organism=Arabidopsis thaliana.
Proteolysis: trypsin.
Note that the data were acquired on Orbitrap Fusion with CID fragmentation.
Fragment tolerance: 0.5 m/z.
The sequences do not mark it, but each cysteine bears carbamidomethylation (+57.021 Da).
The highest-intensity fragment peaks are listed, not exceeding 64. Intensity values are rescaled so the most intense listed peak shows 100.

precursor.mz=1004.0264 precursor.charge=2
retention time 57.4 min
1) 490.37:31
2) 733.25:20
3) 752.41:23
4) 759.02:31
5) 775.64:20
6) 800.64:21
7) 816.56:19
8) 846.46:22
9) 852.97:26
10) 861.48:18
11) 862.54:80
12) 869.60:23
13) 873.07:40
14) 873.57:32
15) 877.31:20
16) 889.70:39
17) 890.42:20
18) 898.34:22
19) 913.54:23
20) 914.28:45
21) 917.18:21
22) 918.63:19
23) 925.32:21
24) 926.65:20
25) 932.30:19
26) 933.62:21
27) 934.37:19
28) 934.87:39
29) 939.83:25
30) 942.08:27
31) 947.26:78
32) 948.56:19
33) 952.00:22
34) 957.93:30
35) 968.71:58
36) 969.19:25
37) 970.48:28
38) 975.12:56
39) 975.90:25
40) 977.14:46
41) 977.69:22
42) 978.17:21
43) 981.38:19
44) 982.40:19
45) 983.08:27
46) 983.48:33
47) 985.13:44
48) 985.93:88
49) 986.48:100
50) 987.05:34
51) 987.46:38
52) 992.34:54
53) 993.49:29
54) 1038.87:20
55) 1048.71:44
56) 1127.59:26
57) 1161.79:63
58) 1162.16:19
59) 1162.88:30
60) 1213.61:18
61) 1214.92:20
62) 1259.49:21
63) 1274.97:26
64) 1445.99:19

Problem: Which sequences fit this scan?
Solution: {"FDIDANGILSVSAVDKGTGK": 0.99}

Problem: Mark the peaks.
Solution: 862.54 [y(9)], 1161.79 [y(12)], 1048.71 [y(11)], 873.07 [y(18)²⁺], 490.37 [y(5)], 759.02 [y(16)²⁺], 1127.59 [b(11)-H2O], 1274.97 [y(13)], 846.46 [b(8)], 775.64 [y(8)], 733.25 [b(7)], 1445.99 [y(15)], 816.56 [y(17)²⁺]